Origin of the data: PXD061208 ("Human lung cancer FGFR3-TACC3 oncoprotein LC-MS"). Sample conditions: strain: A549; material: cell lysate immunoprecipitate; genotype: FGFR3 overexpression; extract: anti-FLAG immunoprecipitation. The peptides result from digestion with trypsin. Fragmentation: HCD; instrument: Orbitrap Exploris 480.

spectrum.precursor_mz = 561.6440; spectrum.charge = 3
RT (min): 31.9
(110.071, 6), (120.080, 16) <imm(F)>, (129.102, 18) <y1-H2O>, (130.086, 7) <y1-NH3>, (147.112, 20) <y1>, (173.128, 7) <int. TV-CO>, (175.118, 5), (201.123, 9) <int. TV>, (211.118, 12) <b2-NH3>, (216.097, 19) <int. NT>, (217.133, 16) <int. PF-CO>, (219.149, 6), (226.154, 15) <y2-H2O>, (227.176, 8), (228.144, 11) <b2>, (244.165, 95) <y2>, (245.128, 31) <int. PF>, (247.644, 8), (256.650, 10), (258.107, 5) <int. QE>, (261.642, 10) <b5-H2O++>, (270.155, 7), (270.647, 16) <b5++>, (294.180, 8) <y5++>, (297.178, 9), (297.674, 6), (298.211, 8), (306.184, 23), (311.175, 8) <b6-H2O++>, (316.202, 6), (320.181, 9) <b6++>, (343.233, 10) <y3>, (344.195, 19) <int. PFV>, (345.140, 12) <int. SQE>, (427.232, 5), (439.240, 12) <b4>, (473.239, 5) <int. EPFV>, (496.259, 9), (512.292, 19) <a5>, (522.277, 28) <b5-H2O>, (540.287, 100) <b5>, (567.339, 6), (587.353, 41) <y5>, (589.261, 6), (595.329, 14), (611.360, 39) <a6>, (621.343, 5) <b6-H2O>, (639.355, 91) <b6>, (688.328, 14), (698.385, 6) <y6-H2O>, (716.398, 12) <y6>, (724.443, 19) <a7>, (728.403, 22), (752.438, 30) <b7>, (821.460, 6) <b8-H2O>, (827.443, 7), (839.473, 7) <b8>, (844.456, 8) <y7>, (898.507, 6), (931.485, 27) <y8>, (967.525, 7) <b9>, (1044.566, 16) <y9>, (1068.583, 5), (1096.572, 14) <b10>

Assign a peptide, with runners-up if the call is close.
ARPNTVISQEPFVPK
Probability: 99%
Could also be: none found

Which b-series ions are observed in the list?
b2, b4, b5, b6, b7, b8, b9 and b10.

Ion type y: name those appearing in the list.
y1, y2, y3, y5, y6, y7, y8 and y9.

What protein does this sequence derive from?
Targeting protein for Xklp2 (TPX2, Q9ULW0), residues 627 to 641.

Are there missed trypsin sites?
There are none.